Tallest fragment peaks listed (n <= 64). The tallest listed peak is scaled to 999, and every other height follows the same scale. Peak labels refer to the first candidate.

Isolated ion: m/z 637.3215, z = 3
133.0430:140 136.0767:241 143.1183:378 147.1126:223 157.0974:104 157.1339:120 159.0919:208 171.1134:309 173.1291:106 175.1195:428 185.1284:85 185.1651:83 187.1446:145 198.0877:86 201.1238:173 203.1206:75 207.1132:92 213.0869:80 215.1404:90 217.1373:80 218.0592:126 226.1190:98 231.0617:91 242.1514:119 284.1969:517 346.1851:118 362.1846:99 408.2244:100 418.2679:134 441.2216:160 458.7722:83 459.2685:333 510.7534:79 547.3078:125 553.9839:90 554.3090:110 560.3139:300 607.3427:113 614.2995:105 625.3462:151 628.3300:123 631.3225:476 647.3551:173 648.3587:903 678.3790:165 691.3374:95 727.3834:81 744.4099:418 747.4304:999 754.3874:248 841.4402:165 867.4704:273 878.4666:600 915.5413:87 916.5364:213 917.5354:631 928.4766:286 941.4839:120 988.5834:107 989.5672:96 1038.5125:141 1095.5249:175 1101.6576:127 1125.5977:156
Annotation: 147.1126 -> y1 +K, 418.2679 -> y4 +GTI, 547.3078 -> y5 +E, 648.3587 -> y6 +T, 747.4304 -> y7 +V, 878.4666 -> y8 +M, 1038.5125 -> y9 +C[Carbamidomethyl], 1095.5249 -> y10 +G, 631.3225 -> b6, 744.4099 -> b7 +I, 408.2244 -> b8 2+ +A, 201.1238 -> y4-NH3 2+, 510.7534 -> y9-H2O 2+, 614.2995 -> b6-NH3, 727.3834 -> b7-NH3, 157.0974 -> a2, 242.1514 -> int. GAI, 133.0430 -> imm C(cam)
Possible sequences:
- SPK[Carbamyl]FGAIAGC[Carbamidomethyl]MVTEGTIK [0.70]
- [Carbamyl]-SPKFGAIAGC[Carbamidomethyl]MVTEGTIK [0.15]

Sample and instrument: Sample: Enterobacter cloacae. Sample details: strain: ATCC 23355; material: cell lysate; extract: streptavidin enrichment of click-labelled proteins. Proteins were subjected to digestion with trypsin. The measurements were made on Q Exactive Plus. Fragment peaks have been charge-reduced to 1+ wherever their charge could be determined.